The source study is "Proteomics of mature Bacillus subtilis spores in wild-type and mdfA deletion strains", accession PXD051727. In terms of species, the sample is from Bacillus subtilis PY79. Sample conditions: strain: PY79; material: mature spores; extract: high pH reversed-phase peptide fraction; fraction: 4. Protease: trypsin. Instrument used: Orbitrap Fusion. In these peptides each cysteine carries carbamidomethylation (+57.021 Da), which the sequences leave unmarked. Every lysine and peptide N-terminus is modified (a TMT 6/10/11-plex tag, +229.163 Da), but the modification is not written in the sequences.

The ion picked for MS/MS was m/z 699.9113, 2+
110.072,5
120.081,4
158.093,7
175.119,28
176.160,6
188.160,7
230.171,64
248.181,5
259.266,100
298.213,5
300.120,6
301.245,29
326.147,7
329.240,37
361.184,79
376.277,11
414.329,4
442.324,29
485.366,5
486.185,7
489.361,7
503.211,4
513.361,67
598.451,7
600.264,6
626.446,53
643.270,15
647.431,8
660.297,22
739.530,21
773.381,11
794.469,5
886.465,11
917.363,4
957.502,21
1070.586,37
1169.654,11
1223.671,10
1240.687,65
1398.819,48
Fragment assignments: 158.093 = y1-NH3, 175.119 = y1, 230.171 = tag ion, 298.213 = internal LAI, 300.120 = internal PSN(deam), 301.245 = a1, 329.240 = b1, 361.184 = y3, 414.329 = a2, 442.324 = b2, 485.366 = a3, 486.185 = internal PSN(deam)GE, 513.361 = b3, 598.451 = a4, 626.446 = b4, 643.270 = y6-NH3, 660.297 = y6, 739.530 = b5, 773.381 = y7, 886.465 = y8, 957.502 = y9, 1070.586 = y10, 1398.819 = prec
Likeliest peptide: VLAIIPSN(deam)GER, probability 0.98
Modifications: deamidation on N8; Molecular formula: C59[13C]4H108N15[15N]O19; Monoisotopic mass: 1397.8081 Da; Precursor error: -0.1 ppm; Explained intensity: 70%; Cleavages seen: 7 of 10; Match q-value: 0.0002; Protein: Cysteine synthase (cysK, P37887); Neutral mass: 1397.808 Da; Order not fixed by the main ion series: P6-N8, G9-E10